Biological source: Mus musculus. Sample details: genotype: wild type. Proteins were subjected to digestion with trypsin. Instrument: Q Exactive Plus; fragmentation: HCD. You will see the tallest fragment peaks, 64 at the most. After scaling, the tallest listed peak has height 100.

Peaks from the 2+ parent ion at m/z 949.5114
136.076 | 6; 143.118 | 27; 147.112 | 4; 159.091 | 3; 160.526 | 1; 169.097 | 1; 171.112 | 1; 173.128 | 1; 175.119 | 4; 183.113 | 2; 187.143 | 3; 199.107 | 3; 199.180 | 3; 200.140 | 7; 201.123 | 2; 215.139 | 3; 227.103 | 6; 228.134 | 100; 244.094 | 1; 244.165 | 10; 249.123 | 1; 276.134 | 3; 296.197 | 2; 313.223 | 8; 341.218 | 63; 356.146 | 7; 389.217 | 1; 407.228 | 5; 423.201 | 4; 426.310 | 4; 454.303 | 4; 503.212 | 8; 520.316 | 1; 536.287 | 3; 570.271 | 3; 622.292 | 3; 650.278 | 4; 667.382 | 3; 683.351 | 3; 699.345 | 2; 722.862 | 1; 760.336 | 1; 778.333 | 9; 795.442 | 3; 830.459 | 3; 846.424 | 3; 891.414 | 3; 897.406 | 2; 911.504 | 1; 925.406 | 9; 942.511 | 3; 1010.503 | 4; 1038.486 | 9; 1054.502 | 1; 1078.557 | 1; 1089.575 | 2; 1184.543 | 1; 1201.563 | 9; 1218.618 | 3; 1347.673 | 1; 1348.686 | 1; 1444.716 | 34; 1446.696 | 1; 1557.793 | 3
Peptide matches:
1. [Carbamidomethyl]-LGLIPEEFFQFLYPK | 90%
Formula: C95H136N18O23
Theoretical neutral mass: 1897.0026 Da
Precursor error: +3.0 ppm
Share of listed intensity explained: 78%
Bonds covered: 14 of 14
Protein: ATP synthase peripheral stalk subunit b, mitochondrial (Atp5pb, Q9CQQ7)
Position in protein: 56-70
Taxon: Mus musculus
Precursor neutral mass: 1897.008 Da
Fragment annotation:
Imm-Y 136.076
a1 143.118
y1 147.112
b1 171.112
internal PE-CO 199.107
a2 200.140
internal PE 227.103
b2 228.134
y2 244.165
internal FQ 276.134
a3 313.223
b3 341.218
internal PEE 356.146
y3-H2O 389.217
y3 407.228
internal FFQ 423.201
a4 426.310
b4 454.303
internal PEEF 503.212
y4 520.316
internal FQFL 536.287
internal FFQF 570.271
internal PEEFF 650.278
y5 667.382
y11 2+ 722.862
y6 795.442
y7 942.511
y8 1089.575
y9 1218.618
y10 1347.673
y10 isotope 1348.686
y11 1444.716
y12 1557.793